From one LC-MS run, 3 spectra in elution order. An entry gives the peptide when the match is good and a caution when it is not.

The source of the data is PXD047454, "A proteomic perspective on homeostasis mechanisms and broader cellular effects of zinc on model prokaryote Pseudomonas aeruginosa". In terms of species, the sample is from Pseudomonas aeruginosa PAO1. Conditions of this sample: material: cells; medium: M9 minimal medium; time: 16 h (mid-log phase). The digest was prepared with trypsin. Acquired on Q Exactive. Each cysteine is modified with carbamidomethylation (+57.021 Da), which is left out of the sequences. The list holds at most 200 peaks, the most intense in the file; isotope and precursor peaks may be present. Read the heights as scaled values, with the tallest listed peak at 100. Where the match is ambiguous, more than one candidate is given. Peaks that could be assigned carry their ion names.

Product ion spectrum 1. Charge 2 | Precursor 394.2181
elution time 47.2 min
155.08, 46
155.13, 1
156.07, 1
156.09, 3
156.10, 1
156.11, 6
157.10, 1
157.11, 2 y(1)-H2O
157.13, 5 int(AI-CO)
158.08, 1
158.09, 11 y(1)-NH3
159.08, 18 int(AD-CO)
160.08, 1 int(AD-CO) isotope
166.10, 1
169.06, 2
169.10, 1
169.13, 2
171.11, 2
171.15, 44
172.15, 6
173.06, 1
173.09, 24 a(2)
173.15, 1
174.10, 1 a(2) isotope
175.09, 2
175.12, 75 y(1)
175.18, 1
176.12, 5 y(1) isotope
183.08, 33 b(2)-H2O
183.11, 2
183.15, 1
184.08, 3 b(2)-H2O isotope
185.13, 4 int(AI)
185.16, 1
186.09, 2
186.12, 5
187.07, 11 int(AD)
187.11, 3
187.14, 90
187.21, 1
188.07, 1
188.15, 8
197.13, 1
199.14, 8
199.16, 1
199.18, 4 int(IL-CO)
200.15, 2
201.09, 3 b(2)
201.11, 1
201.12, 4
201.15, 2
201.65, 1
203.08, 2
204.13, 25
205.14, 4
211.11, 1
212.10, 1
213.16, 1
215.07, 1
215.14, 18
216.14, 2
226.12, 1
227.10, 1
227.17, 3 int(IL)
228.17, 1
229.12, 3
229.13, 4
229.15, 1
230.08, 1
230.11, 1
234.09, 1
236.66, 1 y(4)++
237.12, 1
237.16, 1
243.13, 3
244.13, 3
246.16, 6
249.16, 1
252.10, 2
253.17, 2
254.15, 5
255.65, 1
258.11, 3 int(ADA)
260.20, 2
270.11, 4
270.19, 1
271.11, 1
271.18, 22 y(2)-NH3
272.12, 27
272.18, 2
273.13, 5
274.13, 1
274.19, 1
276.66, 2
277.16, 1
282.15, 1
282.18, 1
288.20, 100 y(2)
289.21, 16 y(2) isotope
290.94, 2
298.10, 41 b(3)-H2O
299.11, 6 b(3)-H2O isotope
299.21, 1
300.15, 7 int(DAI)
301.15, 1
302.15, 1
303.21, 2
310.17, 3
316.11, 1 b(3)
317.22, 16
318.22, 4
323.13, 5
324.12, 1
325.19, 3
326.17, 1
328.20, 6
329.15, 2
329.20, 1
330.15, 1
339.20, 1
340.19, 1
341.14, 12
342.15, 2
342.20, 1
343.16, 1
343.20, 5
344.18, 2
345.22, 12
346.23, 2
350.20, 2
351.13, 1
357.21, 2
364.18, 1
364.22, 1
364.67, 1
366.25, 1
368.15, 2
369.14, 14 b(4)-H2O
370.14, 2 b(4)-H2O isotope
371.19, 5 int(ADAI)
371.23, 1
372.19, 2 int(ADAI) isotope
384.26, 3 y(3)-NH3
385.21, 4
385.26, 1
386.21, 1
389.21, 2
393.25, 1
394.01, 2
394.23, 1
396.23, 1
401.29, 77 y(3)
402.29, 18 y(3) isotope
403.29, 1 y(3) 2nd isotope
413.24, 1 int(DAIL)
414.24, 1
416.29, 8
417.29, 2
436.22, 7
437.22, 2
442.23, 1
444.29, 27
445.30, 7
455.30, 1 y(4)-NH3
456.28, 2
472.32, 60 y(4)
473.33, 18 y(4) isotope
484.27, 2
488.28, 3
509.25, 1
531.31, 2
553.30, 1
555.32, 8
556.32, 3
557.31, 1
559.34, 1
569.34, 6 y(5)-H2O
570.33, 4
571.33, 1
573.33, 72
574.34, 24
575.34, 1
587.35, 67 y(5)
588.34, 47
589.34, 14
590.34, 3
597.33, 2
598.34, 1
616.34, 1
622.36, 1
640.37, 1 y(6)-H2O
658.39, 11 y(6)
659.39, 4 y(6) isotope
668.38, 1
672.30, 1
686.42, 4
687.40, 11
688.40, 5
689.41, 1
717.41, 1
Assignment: EADAILR, 95%
Chemical formula: C33H58N10O12; Monoisotopic mass: 786.4236 Da; Cleavages seen: 6 of 6; Species: Pseudomonas aeruginosa

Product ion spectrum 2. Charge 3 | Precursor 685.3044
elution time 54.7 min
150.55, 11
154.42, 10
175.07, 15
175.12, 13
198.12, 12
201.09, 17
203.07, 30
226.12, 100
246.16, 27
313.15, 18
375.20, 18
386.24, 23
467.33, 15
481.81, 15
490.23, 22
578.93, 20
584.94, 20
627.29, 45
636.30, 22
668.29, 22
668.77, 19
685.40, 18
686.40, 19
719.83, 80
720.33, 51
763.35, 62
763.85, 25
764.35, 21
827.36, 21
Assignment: unknown

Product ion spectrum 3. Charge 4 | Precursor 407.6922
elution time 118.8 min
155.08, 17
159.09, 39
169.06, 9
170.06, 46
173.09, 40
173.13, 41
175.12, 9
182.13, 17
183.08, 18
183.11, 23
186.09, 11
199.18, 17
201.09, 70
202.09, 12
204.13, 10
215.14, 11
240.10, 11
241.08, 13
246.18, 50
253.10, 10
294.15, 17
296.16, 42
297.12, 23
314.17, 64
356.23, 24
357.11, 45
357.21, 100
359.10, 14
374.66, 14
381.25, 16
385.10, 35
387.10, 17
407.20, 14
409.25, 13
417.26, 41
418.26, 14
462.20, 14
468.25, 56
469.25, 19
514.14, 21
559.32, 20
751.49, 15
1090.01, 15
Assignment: not identified